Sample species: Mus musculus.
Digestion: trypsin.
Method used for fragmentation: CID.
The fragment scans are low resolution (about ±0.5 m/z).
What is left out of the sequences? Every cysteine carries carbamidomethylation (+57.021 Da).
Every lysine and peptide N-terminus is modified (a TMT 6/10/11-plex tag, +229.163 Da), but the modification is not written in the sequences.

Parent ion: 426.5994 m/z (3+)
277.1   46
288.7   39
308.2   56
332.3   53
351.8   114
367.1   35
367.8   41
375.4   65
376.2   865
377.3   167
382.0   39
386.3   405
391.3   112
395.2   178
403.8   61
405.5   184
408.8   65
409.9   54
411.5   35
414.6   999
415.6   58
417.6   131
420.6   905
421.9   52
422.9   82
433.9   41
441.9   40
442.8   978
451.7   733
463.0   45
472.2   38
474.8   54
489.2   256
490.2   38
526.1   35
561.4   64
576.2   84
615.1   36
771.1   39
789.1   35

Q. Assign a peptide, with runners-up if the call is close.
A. SGAVASSLK (confidence 98%)

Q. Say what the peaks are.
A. b5++ = 308.2, y4++ = 332.3, b6++ = 351.8, y5++ = 367.8, y1 = 376.2, y1 M+1 = 377.3, b7-H2O++ = 386.3, b7++ = 395.2, y6++ = 417.6, precursor-H2O+++ = 420.6, b8-H2O++ = 442.8, b8++ = 451.7, y2 = 489.2, y2 M+1 = 490.2, y3 = 576.2

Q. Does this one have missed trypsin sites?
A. None.

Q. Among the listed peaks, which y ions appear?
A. y1, y2, y3, y4, y5 and y6.